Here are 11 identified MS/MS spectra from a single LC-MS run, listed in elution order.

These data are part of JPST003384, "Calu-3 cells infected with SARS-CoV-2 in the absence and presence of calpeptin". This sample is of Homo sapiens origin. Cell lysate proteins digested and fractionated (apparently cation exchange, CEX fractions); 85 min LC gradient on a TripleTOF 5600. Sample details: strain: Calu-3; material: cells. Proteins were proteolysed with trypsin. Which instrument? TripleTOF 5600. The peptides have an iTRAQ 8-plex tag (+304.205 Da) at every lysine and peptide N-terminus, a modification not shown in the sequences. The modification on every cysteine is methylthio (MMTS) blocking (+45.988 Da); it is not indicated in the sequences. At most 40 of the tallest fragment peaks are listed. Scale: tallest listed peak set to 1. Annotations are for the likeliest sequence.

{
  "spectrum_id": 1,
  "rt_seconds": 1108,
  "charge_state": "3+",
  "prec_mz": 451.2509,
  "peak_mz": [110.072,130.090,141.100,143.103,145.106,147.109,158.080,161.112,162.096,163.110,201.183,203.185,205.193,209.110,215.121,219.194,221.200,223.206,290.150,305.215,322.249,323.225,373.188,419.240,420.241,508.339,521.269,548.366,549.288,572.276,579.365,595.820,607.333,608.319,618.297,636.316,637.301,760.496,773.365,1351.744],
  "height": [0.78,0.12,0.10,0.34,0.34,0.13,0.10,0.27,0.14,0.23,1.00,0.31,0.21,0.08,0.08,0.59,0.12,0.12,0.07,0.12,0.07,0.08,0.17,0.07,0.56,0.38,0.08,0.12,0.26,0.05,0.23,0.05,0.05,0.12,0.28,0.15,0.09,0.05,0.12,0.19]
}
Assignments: 508.34 -> y2 +GK; 420.24 -> b1 +D; 549.29 -> b2 +E; 636.32 -> b3 +S; 773.37 -> b4 +H; 618.30 -> b3-H2O; 608.32 -> a3; 1351.74 -> precursor; 110.07 -> immonium H; 305.22 -> tag ion
Suggested sequence: DESHAGK
Chance of being right: 98%
Explained intensity: 35%; Bond coverage: 5 of 6; Precursor neutral mass: 1350.731 Da

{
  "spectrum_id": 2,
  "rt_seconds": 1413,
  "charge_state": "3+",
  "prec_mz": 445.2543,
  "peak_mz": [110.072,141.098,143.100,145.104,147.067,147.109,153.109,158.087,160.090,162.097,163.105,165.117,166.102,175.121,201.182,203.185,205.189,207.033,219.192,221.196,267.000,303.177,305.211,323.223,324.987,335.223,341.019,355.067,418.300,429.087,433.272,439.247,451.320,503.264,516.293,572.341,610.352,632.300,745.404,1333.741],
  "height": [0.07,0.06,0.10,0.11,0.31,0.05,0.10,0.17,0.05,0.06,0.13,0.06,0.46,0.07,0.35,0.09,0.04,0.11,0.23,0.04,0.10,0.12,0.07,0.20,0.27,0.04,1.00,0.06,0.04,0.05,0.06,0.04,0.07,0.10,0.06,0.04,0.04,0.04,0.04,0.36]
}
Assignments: 175.12 -> y1 +R; 303.18 -> y3 +AG; 632.30 -> y6 +EAE; 433.27 -> b1 +Q; 516.29 -> b6²⁺; 572.34 -> b2-NH3; 439.25 -> precursor-H2O³⁺; 305.21 -> tag ion
Suggested sequence: QRLEAEAGR
Chance of being right: 90%
Explained intensity: 9%; Bond coverage: 4 of 8; Protein: Plectin (PLEC, Q15149); Precursor neutral mass: 1332.741 Da

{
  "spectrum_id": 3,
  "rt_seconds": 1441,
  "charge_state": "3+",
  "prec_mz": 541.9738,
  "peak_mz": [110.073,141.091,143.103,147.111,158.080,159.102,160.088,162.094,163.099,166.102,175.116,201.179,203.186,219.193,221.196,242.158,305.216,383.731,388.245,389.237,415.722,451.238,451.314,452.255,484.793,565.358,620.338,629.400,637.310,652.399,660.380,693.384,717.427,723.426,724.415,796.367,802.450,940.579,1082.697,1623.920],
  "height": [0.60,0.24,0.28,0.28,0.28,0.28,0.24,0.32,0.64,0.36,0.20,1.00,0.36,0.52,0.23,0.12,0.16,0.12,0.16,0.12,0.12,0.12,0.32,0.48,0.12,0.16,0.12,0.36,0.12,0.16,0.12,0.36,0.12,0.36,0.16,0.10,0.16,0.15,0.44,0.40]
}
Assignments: 451.31 -> y1 +K; 565.36 -> y2 +N; 652.40 -> y3 +S; 723.43 -> y4 +A; 452.26 -> b1 +M[Oxidation]; 693.38 -> b3 +LQ; 415.72 -> b4²⁺ +H; 451.24 -> b5²⁺ +A; 110.07 -> immonium H
Suggested sequence: M[Oxidation]LQHAASNK
Chance of being right: 99%
Explained intensity: 24%; Bond coverage: 7 of 8; Protein: Ras GTPase-activating-like protein IQGAP1 (IQGAP1, P46940); Precursor neutral mass: 1622.900 Da

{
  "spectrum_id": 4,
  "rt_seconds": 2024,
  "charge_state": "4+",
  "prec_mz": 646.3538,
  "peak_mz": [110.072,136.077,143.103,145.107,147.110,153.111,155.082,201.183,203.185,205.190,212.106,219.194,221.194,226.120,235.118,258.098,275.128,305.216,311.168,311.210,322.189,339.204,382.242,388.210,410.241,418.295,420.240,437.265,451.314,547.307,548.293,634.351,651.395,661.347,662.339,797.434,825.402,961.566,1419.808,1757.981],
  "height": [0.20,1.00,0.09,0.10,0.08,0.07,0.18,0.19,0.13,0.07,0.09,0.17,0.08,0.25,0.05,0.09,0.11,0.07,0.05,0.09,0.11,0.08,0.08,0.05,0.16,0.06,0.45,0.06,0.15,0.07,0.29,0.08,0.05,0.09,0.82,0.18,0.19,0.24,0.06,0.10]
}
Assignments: 451.31 -> y1 +K; 651.40 -> y3 +AE; 961.57 -> y6 +PNV; 1419.81 -> y10; 1757.98 -> y14; 420.24 -> b1 +D; 548.29 -> b2 +Q; 662.34 -> b3 +N; 825.40 -> b4 +Y; 634.35 -> a3; 155.08 -> internal PG; 226.12 -> internal PGA; 235.12 -> internal HP; 311.17 -> internal PNV; 322.19 -> internal AIH; 339.20 -> internal PGAI; 388.21 -> internal IHH; 410.24 -> internal PGAIA; 110.07 -> immonium H; 136.08 -> immonium Y
Suggested sequence: DQNYPGAIAIHHPNVAEK
Chance of being right: 90%
Explained intensity: 70%; Bond coverage: 8 of 17; Protein: Protease 1 (P15636); Precursor neutral mass: 2581.386 Da

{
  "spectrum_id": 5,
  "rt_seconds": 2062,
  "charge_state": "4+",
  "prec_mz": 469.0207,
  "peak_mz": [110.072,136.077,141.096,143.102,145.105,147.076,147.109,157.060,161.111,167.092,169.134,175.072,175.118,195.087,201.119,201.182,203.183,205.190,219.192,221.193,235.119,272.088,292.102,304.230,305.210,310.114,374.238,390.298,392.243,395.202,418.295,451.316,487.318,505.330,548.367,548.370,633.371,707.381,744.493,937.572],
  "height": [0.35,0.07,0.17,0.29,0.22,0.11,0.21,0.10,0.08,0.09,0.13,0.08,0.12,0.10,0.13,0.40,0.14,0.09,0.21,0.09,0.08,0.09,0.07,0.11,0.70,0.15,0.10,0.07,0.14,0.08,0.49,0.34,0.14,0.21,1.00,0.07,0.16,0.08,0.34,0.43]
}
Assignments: 451.32 -> y1 +K; 548.37 -> y2 +P; 744.49 -> y4 +PV; 418.30 -> b1 +I; 505.33 -> b2 +S; 707.38 -> b4 +SD; 487.32 -> b2-H2O; 390.30 -> a1; 310.11 -> internal DGH; 110.07 -> immonium H; 305.21 -> tag ion
Suggested sequence: ISSDLDGHPVPK
Chance of being right: 99%
Explained intensity: 37%; Bond coverage: 6 of 11; Protein: Transketolase (TKT, P29401); Precursor neutral mass: 1872.054 Da

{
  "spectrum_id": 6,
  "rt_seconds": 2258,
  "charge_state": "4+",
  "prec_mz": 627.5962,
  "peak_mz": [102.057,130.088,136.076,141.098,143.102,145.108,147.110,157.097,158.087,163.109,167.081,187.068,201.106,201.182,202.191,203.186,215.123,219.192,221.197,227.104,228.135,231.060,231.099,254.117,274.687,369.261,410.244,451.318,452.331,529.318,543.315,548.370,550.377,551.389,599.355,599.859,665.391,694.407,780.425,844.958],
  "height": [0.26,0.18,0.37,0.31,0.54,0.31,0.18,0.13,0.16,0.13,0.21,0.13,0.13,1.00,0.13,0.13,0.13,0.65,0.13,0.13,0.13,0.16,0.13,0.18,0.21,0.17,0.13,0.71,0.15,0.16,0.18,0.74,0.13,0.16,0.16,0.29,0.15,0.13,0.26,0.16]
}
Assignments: 451.32 -> y1 +K; 548.37 -> y2 +P; 274.69 -> y2²⁺; 410.24 -> y5²⁺ +PSS; 543.32 -> b7²⁺; 599.86 -> b8²⁺ +L; 780.43 -> b11²⁺ +MTE; 844.96 -> b12²⁺ +E
Suggested sequence: SERPPTILMTEEPSSPK
Chance of being right: 90%
Explained intensity: 27%; Bond coverage: 6 of 16; Protein: F-actin-uncapping protein LRRC16A (CARMIL1, Q5VZK9); Precursor neutral mass: 2506.356 Da

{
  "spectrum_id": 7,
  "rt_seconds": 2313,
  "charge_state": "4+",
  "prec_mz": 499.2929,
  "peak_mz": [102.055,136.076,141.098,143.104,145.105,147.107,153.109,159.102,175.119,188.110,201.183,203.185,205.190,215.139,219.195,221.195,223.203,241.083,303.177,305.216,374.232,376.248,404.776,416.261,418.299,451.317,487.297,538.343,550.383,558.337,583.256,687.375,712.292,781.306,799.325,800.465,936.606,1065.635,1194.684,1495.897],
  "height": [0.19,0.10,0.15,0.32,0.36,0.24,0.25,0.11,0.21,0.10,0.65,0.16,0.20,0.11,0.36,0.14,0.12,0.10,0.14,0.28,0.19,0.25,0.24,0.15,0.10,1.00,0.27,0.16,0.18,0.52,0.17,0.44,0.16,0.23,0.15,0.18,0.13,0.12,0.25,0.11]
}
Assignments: 175.12 -> y1 +R; 303.18 -> y2 +Q; 416.26 -> y3 +L; 487.30 -> y4 +A; 558.34 -> y5 +A; 687.38 -> y6 +E; 800.47 -> y7 +L; 376.25 -> b1 +A; 404.78 -> b2²⁺ +K; 936.61 -> b3 +Q; 1065.64 -> b4 +E; 1194.68 -> b5 +E; 102.06 -> immonium E
Suggested sequence: AKQEELEAALQR
Chance of being right: 99%
Explained intensity: 33%; Bond coverage: 11 of 11; Protein: Keratin, type II cytoskeletal 7 (KRT7, P08729); Precursor neutral mass: 1993.142 Da

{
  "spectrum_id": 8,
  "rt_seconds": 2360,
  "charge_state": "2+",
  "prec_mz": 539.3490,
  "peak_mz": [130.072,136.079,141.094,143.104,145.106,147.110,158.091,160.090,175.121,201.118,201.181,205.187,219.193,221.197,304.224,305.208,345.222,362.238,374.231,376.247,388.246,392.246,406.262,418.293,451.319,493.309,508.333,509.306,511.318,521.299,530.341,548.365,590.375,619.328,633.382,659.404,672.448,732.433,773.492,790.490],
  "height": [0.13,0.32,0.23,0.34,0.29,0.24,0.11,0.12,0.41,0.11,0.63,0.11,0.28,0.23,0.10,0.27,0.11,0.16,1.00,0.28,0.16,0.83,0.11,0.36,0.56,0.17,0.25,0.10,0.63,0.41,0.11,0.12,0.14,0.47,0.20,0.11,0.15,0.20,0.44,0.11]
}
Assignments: 175.12 -> y1 +R; 672.45 -> y6; 406.26 -> b1 +T; 590.38 -> b3 +AI; 790.49 -> b5 +SL; 158.09 -> y1-NH3; 659.40 -> b4-H2O; 530.34 -> precursor-H2O²⁺
Suggested sequence: TAISLLR
Chance of being right: 90%
Explained intensity: 11%; Bond coverage: 4 of 6; Protein: Plakophilin-2 (PKP2, Q99959); Precursor neutral mass: 1076.683 Da

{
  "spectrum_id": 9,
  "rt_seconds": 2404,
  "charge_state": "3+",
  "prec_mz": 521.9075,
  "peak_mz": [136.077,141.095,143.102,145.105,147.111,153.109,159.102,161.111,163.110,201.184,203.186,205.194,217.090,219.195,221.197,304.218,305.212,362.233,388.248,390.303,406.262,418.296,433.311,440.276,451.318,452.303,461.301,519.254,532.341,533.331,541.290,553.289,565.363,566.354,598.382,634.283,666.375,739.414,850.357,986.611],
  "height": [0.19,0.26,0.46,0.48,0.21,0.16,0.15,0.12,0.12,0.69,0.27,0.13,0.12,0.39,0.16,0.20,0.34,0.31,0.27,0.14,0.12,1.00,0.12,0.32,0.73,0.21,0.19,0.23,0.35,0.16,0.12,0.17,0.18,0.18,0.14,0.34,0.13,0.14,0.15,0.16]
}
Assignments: 519.25 -> y4; 634.28 -> y5 +D; 850.36 -> y7 +SE; 418.30 -> b1 +I; 565.36 -> b2 +F; 390.30 -> a1; 305.21 -> tag ion
Suggested sequence: IFCSEDEQSR
Chance of being right: 99%
Explained intensity: 23%; Bond coverage: 5 of 9; Protein: Growth factor receptor-bound protein 7 (GRB7, Q14451); Precursor neutral mass: 1562.701 Da

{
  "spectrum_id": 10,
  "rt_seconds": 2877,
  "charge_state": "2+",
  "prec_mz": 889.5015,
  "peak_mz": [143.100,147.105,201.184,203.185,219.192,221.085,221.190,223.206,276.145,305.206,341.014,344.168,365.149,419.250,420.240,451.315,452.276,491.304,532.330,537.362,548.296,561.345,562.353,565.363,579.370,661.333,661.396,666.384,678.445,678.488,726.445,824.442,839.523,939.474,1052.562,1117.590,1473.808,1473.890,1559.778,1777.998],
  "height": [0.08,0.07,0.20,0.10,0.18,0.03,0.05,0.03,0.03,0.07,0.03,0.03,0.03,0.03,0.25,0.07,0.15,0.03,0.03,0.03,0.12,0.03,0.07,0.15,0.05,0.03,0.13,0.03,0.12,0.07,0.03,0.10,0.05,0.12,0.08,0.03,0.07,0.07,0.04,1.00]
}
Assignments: 451.32 -> y1 +K; 579.37 -> y2 +Q; 726.45 -> y3 +F; 839.52 -> y4 +I; 420.24 -> b1 +D; 548.30 -> b2 +Q; 824.44 -> b4 +IY; 939.47 -> b5 +D; 1052.56 -> b6 +I; 562.35 -> y2-NH3; 1778.00 -> precursor
Suggested sequence: DQIYDIFQK
Chance of being right: 99%
Explained intensity: 49%; Bond coverage: 7 of 8; Protein: Eukaryotic initiation factor 4A-I (EIF4A1, P60842); Precursor neutral mass: 1776.988 Da

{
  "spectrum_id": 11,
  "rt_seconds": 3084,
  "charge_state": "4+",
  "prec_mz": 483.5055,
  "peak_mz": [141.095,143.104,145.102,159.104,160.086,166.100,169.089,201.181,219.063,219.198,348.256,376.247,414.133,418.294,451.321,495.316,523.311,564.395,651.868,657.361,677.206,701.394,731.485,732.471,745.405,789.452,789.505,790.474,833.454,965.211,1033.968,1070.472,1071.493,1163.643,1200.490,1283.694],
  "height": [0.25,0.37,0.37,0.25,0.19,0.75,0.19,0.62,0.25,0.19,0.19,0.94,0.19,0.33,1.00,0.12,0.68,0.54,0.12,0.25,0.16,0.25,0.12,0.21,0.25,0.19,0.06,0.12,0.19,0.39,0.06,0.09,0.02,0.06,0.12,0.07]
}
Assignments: 451.32 -> y1 +K; 564.40 -> y2 +I; 376.25 -> b1 +A; 523.31 -> b2 +F; 1070.47 -> b6; 348.26 -> a1; 495.32 -> a2
Suggested sequence: AFPCWDEPAIK
Chance of being right: 99%
Explained intensity: 35%; Bond coverage: 5 of 10; Protein: Puromycin-sensitive aminopeptidase (NPEPPS, P55786); Precursor neutral mass: 1929.993 Da